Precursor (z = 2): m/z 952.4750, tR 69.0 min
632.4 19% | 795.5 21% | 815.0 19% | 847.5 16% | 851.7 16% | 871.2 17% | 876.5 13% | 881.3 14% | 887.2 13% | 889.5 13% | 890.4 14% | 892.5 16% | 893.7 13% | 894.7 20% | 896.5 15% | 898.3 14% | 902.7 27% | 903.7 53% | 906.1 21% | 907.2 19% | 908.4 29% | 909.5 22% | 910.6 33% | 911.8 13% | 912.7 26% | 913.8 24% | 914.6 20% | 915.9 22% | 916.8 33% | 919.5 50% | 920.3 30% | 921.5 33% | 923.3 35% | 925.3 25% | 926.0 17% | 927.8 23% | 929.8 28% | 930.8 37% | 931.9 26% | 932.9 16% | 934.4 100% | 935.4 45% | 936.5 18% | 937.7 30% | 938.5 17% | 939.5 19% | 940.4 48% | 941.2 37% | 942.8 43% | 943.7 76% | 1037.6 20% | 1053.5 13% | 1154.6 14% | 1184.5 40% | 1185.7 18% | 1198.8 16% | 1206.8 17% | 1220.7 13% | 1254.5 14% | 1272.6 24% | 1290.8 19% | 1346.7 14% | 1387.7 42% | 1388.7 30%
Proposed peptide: YLTENVFNKYDQEKL (99%)
Elemental formula: C87H130N20O28
Theoretical neutral mass: 1902.9363 Da
Matched intensity: 22%
Protein: KTSC domain-containing protein (BbuZS7_0551, A0A0H3C1V9)
Residues: 61-75
Species: Borreliella burgdorferi
Residues the ladder does not order: L2-V6, Q12-L15
Peak annotations:
* 632.4 = y5
* 795.5 = y6
* 923.3 = y7
* 1037.6 = y8
* 1184.5 = y9
* 871.2 = y14(2+)
* 1272.6 = b10
* 1387.7 = b11
* 1254.5 = b10-H2O
* 943.7 = precursor-H2O(2+)
* 1185.7 = y9+i
* 1388.7 = b11+i

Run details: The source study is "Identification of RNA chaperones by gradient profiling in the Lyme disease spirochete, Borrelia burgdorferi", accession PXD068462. The sample comes from Borreliella burgdorferi. Recorded for this sample: run type: fraction series; strain: B31-5A4; material: cell lysate; medium: BSK-II medium; extract: glycerol gradient 10-40% fraction; fraction: fraction 1. Protein digestion was performed with trypsin. Measured on LTQ Orbitrap Velos (CID). Fragments were measured at unit resolution, so match them within 0.5 m/z.